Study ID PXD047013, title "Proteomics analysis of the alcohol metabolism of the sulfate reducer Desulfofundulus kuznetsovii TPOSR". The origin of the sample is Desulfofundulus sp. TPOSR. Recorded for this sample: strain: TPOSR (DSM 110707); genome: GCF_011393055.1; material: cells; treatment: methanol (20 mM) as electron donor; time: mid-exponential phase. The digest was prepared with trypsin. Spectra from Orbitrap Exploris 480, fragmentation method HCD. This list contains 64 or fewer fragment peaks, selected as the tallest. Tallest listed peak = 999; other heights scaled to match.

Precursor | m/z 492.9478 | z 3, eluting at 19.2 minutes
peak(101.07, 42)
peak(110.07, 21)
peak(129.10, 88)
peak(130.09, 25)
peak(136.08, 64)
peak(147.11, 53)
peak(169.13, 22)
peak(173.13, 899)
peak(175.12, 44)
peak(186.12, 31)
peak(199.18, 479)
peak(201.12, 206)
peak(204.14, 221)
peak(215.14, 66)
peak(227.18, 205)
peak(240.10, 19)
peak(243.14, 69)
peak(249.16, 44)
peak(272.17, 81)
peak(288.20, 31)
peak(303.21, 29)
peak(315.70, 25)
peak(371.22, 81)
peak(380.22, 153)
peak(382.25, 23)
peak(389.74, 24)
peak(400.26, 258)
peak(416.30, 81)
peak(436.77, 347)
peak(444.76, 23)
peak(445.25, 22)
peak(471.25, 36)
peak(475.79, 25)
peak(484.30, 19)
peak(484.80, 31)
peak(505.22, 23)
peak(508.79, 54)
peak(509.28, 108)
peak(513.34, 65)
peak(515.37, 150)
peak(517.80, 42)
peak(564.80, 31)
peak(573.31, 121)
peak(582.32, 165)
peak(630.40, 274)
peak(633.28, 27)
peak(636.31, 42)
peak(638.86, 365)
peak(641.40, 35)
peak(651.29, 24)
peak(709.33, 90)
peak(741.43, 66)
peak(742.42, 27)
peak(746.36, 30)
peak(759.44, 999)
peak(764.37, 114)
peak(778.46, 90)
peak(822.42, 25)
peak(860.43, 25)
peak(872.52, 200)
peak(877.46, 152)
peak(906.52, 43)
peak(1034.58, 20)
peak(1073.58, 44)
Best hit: SLLEQQHQLPVGK
P(correct): 0.99
Mods: none | Bonds covered: 11 of 12 | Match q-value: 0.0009 | Protein: Citrate lyase subunit beta / citryl-CoA lyase (SAMN02745219_00139, A0A1M6AGQ1) | Precursor neutral mass: 1475.822 Da | Peptide ends: one end was not made by the enzyme | Residues whose order the peaks leave open: S1-L2
Fragment assignments: 101.07: imm Q, 110.07: imm H, 129.10: y1-H2O+, 130.09: y1-NH3+, 147.11: y1+, 173.13: a2+, 186.12: y2-H2O+, 201.12: b2+, 204.14: y2+, 303.21: y3+, 382.25: y4-H2O+, 389.74: y7++, 400.26: y4+, 445.25: y8-NH3++, 509.28: y9-NH3++, 513.34: y5+, 517.80: y9++, 573.31: y10-H2O++, 582.32: y10++, 638.86: y11++, 641.40: y6+, 778.46: y7+, 906.52: y8+, 1034.58: y9+